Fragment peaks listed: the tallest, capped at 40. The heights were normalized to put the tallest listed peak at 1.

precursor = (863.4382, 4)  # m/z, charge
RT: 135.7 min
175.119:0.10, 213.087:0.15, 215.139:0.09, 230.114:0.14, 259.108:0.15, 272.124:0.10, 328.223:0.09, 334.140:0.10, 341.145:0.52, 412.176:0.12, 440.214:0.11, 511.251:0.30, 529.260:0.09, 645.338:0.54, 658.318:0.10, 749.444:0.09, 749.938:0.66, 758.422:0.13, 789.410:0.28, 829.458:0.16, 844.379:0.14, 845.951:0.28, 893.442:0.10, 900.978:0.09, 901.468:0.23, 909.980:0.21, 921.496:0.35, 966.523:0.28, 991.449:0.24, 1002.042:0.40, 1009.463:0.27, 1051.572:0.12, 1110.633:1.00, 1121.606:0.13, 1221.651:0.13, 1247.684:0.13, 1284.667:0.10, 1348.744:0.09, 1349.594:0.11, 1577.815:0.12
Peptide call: DGVGTVFDAFPDQVAIQLNDTHPALAIPELMR
Chance of being right: 0.99
Mods: none; Elemental formula: C154H240N40O48S; Precursor mass error: -1.5 ppm; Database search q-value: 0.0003; Organism: Rattus norvegicus; Precursor neutral mass: 3449.724 Da
Assignments:
y1 175.12
internal PD 213.09
b3 272.12
internal FDA 334.14
internal PDQ 341.15
internal PDQV 440.21
b6-H2O 511.25
b6 529.26
y5 645.34
b7-H2O 658.32
y6 758.42
y14^2 789.41
y7 829.46
b9-H2O 844.38
y15^2 845.95
y16-H2O^2 900.98
y16-NH3^2 901.47
y16^2 909.98
y17^2 966.52
b10-H2O 991.45
y18^2 1002.04
b10 1009.46
y19^2 1051.57
y10 1110.63
y22^2 1221.65
y11 1247.68
y12 1348.74
b13 1349.59
y14 1577.82

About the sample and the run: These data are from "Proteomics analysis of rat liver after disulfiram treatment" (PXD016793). Sample origin: Rattus norvegicus. Sample details: strain: Sprague-Dawley; material: liver; treatment: none (standard diet alone); dose: 0 mg/kg body weight; medium: standard diet; time: 12 weeks. Digest: trypsin. Instrument and fragmentation method: Q Exactive, HCD.